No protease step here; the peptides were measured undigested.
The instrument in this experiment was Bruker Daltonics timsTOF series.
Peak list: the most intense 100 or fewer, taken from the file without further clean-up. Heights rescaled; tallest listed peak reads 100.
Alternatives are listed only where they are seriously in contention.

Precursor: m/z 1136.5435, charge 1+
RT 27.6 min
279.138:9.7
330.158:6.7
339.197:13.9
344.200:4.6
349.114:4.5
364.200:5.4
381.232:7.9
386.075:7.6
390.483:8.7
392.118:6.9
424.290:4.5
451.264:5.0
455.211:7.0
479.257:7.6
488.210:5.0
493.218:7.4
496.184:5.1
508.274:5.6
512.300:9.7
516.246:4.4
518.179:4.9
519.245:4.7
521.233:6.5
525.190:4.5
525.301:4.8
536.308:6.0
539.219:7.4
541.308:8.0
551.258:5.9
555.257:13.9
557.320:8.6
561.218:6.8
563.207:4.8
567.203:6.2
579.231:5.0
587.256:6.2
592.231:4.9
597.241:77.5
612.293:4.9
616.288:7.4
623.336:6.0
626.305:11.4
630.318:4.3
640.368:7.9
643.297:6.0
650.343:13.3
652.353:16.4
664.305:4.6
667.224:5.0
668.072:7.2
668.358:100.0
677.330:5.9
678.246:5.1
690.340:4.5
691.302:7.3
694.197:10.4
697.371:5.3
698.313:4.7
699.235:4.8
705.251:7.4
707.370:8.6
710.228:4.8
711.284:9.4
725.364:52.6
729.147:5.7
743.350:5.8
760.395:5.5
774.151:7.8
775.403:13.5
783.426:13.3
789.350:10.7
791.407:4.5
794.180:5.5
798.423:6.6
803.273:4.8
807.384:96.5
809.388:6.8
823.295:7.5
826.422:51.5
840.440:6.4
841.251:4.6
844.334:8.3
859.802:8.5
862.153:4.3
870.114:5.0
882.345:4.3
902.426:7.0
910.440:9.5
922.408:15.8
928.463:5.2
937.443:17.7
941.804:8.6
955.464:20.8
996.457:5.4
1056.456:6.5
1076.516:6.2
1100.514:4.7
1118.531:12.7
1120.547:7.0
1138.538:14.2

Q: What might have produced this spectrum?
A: LTDPIQGTEY
Estimated confidence: 99%
Alternative assignments: none

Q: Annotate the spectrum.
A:
668.358 b6
807.384 y7
597.241 y5
725.364 b7
826.422 b8
955.464 b9
937.443 b9-H2O
922.408 y8
339.197 internal PIQ
650.343 b6-H2O
1118.531 parent-H2O
626.305 internal PIQGTE
789.350 y7-H2O
707.370 b7-H2O
640.368 a6
809.388 b8-NH3
330.158 b3
798.423 a8
697.371 a7
579.231 y5-H2O